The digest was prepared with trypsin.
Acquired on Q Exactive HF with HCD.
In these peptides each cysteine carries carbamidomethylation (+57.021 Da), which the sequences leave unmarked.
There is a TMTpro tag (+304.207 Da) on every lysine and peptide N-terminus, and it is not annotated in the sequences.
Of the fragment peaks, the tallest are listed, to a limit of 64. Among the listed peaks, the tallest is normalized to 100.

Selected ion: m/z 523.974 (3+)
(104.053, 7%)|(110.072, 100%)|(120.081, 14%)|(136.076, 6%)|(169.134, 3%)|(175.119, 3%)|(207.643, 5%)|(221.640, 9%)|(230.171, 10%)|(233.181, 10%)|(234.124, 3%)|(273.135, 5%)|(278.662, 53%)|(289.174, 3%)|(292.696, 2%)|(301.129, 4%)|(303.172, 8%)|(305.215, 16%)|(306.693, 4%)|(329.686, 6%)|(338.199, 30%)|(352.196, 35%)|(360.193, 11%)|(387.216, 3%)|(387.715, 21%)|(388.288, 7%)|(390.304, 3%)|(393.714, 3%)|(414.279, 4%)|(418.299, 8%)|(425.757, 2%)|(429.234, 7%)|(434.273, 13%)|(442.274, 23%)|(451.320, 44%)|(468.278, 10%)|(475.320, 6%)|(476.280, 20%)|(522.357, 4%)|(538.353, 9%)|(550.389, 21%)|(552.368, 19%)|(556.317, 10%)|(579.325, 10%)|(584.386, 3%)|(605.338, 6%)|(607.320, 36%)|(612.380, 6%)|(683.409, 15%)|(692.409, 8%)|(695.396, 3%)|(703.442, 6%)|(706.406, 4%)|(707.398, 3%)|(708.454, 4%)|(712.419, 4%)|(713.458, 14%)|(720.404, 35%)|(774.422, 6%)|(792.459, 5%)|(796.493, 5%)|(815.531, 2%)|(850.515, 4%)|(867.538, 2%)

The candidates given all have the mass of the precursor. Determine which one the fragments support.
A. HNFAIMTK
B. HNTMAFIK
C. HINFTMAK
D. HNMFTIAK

A, which is HNFAIMTK. Matched ions (b and y): 13 for A, 5 for B, 4 for C and 6 for D.

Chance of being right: 0.99
Fragment matches:
mz,ion
110.072,immonium H
278.662,b2++
451.320,y1+
352.196,b3++
442.274,b1+
387.715,b4++
552.368,y2+
305.215,intact tag
683.409,y3+
120.081,immonium F
434.273,y5++
556.317,b2+
221.640,b1++
104.053,immonium M
774.422,b4+
796.493,y4+
414.279,a1+
425.757,y5-NH3++
867.538,y5+